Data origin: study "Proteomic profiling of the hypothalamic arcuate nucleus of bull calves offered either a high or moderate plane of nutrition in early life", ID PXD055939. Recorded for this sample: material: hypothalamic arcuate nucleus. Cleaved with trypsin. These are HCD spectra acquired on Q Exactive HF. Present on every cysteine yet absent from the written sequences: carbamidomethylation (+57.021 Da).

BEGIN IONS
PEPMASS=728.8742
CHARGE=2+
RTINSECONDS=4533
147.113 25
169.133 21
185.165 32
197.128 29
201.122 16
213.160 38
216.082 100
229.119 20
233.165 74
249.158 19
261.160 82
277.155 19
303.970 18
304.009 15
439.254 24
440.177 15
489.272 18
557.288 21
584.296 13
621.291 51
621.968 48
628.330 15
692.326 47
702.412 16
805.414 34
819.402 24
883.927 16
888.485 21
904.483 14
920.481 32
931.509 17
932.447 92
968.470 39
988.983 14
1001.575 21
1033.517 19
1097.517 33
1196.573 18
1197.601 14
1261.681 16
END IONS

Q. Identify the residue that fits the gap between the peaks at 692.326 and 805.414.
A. The step is 113.088; leucine or isoleucine (L/I) has residue mass 113.084 and matches it.

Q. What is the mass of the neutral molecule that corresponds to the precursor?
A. 1455.734 Da, the result of (m/z minus 1.00728) times 2.

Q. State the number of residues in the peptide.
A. The peptide has 12 residues.

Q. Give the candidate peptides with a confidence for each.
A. FLVEYIAPM[+15.9949]TEK (prob. 0.99)

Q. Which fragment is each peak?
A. 147.113: y1, 233.165: a2, 261.160: b2, 489.272: b4, 557.288: y5-CH4SO, 621.291: y5, 628.330: y6-CH4SO, 692.326: y6, 805.414: y7, 904.483: y8-CH4SO, 968.470: y8, 1033.517: y9-CH4SO, 1097.517: y9, 1196.573: y10